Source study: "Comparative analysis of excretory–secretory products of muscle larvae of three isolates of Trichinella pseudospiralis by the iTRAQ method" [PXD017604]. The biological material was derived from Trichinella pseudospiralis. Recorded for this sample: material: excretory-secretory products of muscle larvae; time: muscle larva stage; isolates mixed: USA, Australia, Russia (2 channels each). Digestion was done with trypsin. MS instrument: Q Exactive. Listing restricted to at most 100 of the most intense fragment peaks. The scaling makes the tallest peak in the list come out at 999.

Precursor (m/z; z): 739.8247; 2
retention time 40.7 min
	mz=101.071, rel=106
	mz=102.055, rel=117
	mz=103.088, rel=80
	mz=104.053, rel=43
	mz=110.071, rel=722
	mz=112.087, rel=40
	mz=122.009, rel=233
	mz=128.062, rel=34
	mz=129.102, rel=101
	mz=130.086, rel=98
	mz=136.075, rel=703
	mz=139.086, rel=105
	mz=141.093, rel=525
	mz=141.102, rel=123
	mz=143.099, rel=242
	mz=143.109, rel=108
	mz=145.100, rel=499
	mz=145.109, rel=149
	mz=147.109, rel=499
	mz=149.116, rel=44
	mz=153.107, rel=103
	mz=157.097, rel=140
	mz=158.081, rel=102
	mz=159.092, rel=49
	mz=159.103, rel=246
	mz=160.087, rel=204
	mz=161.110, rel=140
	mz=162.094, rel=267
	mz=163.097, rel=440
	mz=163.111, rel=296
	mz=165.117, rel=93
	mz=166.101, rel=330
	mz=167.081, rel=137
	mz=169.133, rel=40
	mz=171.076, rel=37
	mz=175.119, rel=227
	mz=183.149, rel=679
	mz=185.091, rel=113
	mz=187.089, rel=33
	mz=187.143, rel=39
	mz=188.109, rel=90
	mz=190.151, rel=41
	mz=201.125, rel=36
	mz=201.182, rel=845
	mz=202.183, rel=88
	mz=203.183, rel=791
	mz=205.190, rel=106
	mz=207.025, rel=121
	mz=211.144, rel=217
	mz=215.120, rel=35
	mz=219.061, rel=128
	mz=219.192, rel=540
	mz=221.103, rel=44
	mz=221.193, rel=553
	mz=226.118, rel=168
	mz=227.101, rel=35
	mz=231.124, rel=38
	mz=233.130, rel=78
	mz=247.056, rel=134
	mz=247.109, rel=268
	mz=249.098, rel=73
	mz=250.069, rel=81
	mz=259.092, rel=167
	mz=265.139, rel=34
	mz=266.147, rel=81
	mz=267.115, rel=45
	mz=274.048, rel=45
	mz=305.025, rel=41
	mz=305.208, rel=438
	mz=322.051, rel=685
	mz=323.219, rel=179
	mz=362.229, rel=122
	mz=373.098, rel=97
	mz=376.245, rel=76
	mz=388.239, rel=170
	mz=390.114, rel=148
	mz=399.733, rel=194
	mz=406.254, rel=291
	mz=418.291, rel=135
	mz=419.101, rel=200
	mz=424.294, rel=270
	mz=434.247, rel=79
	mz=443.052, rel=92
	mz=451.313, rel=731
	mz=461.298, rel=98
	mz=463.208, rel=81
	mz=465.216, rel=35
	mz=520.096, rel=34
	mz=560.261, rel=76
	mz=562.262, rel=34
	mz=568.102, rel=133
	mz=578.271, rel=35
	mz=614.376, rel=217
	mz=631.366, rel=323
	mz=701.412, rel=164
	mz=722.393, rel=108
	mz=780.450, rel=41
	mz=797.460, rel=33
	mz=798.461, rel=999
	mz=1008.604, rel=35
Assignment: C(+45.99)GDC(+45.99)PIPSYK(+304.21) (prob. 99%)
Modifications: methylthio (MMTS) blocking on C1, methylthio (MMTS) blocking on C4 and an iTRAQ 8-plex tag on K10
Formula: C55[13C]7H99N14[15N]O18S4
Calculated monoisotopic mass: 1477.6381 Da
Share of listed intensity explained: 22%
Measured neutral mass: 1477.635 Da
Residues the ladder does not order: C1-G2
Ion assignments:
| m/z | ion |
|---|---|
| 798.461 | y4 |
| 451.313 | y1 |
| 136.075 | immonium Y |
| 322.051 | b3 |
| 122.009 | a1 |
| 614.376 | y2 |
| 419.101 | internal GDC(+45.99)P |
| 701.412 | y3 |
| 568.102 | b5 |
| 207.025 | b2 |
| 780.450 | y4-H2O |
| 1008.604 | y6 |